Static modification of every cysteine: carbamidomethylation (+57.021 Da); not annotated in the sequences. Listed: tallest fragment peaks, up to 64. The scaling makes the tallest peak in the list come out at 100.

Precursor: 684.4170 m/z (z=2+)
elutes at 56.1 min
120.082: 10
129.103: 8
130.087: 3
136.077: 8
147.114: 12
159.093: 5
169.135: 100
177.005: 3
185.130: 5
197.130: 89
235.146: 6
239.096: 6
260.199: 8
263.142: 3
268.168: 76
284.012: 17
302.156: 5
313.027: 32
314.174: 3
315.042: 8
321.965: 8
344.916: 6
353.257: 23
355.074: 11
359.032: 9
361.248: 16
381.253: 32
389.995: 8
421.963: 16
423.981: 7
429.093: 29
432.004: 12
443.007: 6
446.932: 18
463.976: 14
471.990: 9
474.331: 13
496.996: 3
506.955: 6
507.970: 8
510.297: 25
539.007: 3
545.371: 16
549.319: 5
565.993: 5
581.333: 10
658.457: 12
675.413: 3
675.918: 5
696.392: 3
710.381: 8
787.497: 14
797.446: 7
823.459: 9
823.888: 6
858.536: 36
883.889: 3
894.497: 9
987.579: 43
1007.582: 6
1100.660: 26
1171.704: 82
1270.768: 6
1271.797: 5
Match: PVALEAELALTLK
Confidence: near certain
Formula: C63H110N14O19; Calculated monoisotopic mass: 1366.8072 Da; Mass error: +9.0 ppm; Observed mass: 1366.819 Da
Peak identities: 169.135 is a2, 197.130 is b2, 1171.704 is y11, 268.168 is b3, 987.579 is y9, 858.536 is y8, 381.253 is b4, 1100.660 is y10, 510.297 is b5, 353.257 is a4, 545.371 is y5, 361.248 is y3, 787.497 is y7, 474.331 is y4, 658.457 is y6, 147.114 is y1, 581.333 is b6, 894.497 is b9, 823.459 is b8, 260.199 is y2, 710.381 is b7, 129.103 is y1-H2O, 1270.768 is y12, 1007.582 is b10, 185.130 is AL internal, 314.174 is ALE internal, 130.087 is y1-NH3, 675.413 is parent-H2O 2+

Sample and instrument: Organism: Homo sapiens. For digestion, trypsin was used. The experiment used HCD for fragmentation.